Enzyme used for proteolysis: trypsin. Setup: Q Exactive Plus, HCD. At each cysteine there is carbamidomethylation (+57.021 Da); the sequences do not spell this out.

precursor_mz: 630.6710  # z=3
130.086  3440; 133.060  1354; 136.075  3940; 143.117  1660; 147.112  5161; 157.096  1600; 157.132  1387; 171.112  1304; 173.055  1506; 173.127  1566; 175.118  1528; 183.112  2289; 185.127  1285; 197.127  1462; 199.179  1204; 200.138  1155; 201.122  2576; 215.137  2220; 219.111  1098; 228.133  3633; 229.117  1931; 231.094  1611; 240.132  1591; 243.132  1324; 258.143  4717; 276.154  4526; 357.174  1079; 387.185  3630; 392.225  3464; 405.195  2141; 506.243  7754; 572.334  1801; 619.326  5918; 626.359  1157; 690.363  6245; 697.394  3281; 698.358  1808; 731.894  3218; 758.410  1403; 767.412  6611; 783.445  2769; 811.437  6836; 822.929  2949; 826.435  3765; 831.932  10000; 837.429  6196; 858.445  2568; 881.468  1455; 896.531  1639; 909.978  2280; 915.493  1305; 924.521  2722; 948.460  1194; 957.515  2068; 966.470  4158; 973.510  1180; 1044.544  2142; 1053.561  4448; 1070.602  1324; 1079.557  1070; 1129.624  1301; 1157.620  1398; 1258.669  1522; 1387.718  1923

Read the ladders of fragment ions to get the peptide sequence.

In neutral form, the 3+ precursor at m/z 630.6710 has a mass of 1888.991 Da.

Beginning at water plus a proton (19.018), read the y ions from the C-terminus:
y1 147.112: +128.094 = K
y2 276.154: +129.042 = E
y3 405.195: +129.041 = E
y4 506.243: +101.048 = T
y5 619.326: +113.083 = L/I
y6 690.363: +71.037 = A
y7 837.429: +147.066 = F
y8 966.470: +129.041 = E
y9 1079.557: +113.087 = L/I
Between the last y ion and the whole peptide (MH+): 810.44 = an open gap

b series from the N-terminal end, starting value H+ (1.007):
b 228.133: +227.126 = a gap that fits A + R, or L/I + N, or Q + V (order open)
b 357.174: +129.041 = E
b 698.358: +341.184 = an open gap
b 811.437: +113.079 = L/I
b 924.521: +113.084 = L/I
b 1053.561: +129.040 = E

Partial sequence: [gap 227.126]E[gap 341.184]LLEFALTEEK. L stands for leucine or isoleucine, which have the same mass.

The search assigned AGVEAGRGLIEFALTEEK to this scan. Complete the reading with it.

227.126 = AGV (calculated 227.127)
341.184 = AGRG (calculated 341.181)
Calculated mass 1888.989 Da; observed 1888.991 Da.

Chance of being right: 0.99
Assigned peaks: 130.086 is y1-NH3; 143.117 is internal-GL-CO; 147.112 is y1; 157.096 is internal-GV; 157.132 is internal-AL-CO; 171.112 is internal-GL; 185.127 is internal-AL; 197.127 is internal-LT-H2O; 200.138 is a3; 201.122 is internal-VE-CO; 215.137 is internal-LT; 219.111 is internal-FA; 228.133 is b3; 229.117 is internal-VE; 231.094 is internal-TE; 243.132 is internal-IE; 258.143 is y2-H2O; 276.154 is y2; 357.174 is b4; 387.185 is y3-H2O; 405.195 is y3; 506.243 is y4; 619.326 is y5; 690.363 is y6; 698.358 is b8; 731.894 is y13 2+; 758.410 is y14-H2O 2+; 767.412 is y14 2+; 783.445 is a9; 811.437 is b9; 822.929 is y15-H2O 2+; 831.932 is y15 2+; 837.429 is y7; 881.468 is y16 2+; 896.531 is a10; 909.978 is y17 2+; 924.521 is b10; 948.460 is y8-H2O; 966.470 is y8; 1053.561 is b11; 1079.557 is y9